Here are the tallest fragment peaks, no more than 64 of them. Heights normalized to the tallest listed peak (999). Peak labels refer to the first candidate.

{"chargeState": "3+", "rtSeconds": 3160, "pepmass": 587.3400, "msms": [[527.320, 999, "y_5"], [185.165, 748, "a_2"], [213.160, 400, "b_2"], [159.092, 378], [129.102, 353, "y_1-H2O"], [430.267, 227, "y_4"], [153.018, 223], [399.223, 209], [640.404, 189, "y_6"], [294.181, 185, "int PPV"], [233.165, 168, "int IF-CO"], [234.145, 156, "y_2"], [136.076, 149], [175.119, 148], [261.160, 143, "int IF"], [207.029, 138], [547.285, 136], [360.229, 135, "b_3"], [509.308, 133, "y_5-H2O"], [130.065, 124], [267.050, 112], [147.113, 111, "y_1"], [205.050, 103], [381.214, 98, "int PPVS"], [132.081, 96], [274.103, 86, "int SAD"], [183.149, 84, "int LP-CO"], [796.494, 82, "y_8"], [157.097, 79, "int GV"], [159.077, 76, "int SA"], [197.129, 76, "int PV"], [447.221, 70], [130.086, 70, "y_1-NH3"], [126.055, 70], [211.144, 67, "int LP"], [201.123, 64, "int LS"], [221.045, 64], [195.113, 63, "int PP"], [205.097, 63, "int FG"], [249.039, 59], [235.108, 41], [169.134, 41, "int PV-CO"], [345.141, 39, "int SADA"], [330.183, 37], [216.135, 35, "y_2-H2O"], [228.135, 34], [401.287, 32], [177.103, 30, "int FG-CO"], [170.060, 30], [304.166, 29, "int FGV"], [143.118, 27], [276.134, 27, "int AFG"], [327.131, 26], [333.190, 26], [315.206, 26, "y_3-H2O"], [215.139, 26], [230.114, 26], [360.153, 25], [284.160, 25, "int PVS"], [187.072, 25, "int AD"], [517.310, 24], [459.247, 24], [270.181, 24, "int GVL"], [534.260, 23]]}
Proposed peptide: VIFLSADAFGVLPPVSK, confident, 99%
Mods: none
Elemental formula: C85H134N18O22
Theoretical neutral mass: 1758.9920 Da
Share of listed intensity explained: 68%
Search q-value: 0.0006
Source protein: Phosphoenolpyruvate carboxykinase (ATP) (pckA, A0A191W0T9)
Residues: 358-374
Species: Vibrio anguillarum
Observed mass: 1758.998 Da

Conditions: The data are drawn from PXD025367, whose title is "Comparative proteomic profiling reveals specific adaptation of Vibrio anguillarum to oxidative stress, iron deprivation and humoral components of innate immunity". The sample was taken from Vibrio anguillarum. Protease: trypsin. Note that the data were acquired on Q Exactive with HCD fragmentation.